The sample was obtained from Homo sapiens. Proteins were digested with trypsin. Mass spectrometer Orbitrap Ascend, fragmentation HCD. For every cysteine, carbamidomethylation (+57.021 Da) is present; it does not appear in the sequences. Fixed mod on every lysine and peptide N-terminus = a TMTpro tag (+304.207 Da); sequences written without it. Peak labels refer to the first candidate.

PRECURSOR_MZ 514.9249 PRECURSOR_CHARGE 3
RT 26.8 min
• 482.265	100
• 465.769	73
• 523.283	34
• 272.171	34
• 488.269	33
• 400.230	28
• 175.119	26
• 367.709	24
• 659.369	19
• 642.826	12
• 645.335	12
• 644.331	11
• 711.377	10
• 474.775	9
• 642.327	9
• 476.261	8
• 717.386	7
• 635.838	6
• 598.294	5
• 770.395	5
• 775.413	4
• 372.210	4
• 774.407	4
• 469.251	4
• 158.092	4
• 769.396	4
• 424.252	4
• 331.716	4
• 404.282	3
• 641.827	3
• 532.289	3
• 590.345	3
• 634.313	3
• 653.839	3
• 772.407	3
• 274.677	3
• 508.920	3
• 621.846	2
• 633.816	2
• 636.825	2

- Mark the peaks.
  175.119 y1 +R
400.230 y3 +PQ
274.677 b2(2+) +SR
367.709 b4(2+) +AD
424.252 b5(2+) +L
158.092 y1-17
469.251 y4-98
598.294 y5-98
711.377 y6-98
717.386 b4-17
523.283 b7-98(2+)
635.838 b9-98(2+)
482.265 prec-98(3+)
508.920 prec-18(3+)

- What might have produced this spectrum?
  SRADLES(ph)PQR
Estimated probability: 0.99

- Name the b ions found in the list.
  b2, b4 and b5.